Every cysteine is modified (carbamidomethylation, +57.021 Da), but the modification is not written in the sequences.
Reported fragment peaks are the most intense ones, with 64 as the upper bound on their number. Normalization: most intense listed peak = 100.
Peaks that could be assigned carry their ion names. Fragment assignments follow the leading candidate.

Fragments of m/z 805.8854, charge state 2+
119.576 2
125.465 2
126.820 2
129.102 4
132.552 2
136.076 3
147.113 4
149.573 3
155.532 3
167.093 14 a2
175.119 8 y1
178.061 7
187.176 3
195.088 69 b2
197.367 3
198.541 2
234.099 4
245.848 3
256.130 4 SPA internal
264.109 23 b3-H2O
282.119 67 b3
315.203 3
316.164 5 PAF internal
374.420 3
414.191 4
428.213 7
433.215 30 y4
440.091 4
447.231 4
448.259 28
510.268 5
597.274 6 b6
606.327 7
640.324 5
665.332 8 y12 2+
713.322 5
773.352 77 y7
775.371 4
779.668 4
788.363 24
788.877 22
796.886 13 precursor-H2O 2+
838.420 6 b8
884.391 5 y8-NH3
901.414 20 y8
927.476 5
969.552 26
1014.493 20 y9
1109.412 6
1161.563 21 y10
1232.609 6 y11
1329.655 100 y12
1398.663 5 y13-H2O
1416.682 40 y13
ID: GHSPAFLQPQN(+0.98)GNSR
Confidence in the match: 95%
Other candidates: GHSPAFLQPQ(+0.98)NGNSR 5%
The doubt is over which residue is modified.
Calculated mass: 1609.7597 Da
Cleavages seen: 9 of 14
From protein: Cell surface hyaluronidase CEMIP2 (CEMIP2, Q9UHN6)
Residues the ladder does not order: G1-H2, P9-N11, G12-S14

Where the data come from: The biological material was derived from Homo sapiens. The sample: run type: fraction series; strain: Hep3B; material: cells; health: hepatocellular carcinoma; method: Q Exactive, data-dependent LC-MS/MS; fraction: fraction 3. The technique used to fragment the peptides was HCD.